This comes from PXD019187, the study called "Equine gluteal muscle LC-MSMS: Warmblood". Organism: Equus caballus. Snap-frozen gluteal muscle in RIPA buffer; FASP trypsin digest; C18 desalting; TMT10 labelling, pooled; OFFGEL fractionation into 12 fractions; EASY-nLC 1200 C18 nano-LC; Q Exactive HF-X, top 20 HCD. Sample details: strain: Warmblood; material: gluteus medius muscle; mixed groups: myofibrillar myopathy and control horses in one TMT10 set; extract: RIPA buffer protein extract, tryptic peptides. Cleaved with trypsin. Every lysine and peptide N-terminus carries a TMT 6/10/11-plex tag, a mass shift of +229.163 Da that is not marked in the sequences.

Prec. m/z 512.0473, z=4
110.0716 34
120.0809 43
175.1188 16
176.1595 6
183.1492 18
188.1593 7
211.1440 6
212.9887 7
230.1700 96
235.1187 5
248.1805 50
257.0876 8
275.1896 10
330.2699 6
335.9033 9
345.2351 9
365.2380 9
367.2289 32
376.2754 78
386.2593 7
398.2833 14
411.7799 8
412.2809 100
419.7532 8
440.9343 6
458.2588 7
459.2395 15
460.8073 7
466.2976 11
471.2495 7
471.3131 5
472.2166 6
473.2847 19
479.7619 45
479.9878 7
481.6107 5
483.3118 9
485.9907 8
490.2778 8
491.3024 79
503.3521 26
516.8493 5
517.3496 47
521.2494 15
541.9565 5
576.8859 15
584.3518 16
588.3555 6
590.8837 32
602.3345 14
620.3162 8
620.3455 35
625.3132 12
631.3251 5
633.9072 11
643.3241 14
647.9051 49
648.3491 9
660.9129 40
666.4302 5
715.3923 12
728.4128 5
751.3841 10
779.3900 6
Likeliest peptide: HVKPLFNMEDK, 99%
Theoretical neutral mass: 2044.1748 Da; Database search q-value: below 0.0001; Measured neutral mass: 2044.160 Da
Ion assignments:
mz,ion
376.2754,y1
491.3024,y2
620.3455,y3
751.3841,y4
367.2289,b1
466.2976,b2
412.2809,b3++
275.1896,b3+++
460.8073,b4++
517.3496,b5++
345.2351,b5+++
590.8837,b6++
647.9051,b7++
473.2847,y2-H2O
602.3345,y3-H2O
183.1492,internal PL-CO
211.1440,internal PL
110.0716,imm H
120.0809,imm F
230.1700,tag ion